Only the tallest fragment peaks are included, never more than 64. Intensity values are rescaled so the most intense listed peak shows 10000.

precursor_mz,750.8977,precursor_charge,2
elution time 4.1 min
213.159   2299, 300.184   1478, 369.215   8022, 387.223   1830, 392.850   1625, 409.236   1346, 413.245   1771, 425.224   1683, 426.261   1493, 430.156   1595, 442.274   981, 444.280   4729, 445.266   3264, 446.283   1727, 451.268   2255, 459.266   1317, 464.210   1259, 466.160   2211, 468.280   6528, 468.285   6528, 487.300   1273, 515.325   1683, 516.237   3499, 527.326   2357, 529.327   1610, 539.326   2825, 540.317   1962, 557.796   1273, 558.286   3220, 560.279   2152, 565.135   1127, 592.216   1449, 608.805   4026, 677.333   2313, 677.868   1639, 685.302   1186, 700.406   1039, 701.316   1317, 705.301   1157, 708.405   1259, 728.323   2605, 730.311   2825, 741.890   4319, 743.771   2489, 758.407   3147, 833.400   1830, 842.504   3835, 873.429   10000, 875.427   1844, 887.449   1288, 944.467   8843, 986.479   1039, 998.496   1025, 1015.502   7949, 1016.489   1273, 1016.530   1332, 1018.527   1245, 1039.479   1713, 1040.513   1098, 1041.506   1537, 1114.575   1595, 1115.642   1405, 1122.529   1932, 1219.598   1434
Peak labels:
  369.22 b4-H2O
  387.22 b4
  430.16 int(ADNE)
  444.28 y4
  468.28 b5-H2O
  515.33 y5
  539.33 b6-H2O
  557.80 y11²⁺
  741.89 precursor-H2O²⁺
  758.41 y7
  873.43 y8
  944.47 y9
  986.48 b10
  1015.50 y10
  1114.58 y11
Rank 1: LTATVAADNEAPTVK (99%)
Mods: none; Molecular formula: C64H109N17O24; Error: -1.5 ppm; Intensity explained: 41%; Backbone bonds with an ion: 7 of 14; Source protein: Ig domain protein (Cthe_2348, A3DHX1); Location: 602-616; Neutral mass: 1499.781 Da

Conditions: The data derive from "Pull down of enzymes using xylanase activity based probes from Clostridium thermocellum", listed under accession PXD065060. Biological source: Acetivibrio thermocellus DSM 2360. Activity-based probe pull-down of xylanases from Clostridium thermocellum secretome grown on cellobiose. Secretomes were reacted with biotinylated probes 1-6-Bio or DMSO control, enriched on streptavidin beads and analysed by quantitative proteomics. Recorded for this sample: strain: DSM 2360; material: secretome; medium: MTC medium with cellobiose; treatment: vehicle (DMSO). Protease: trypsin. The instrument was timsTOF HT.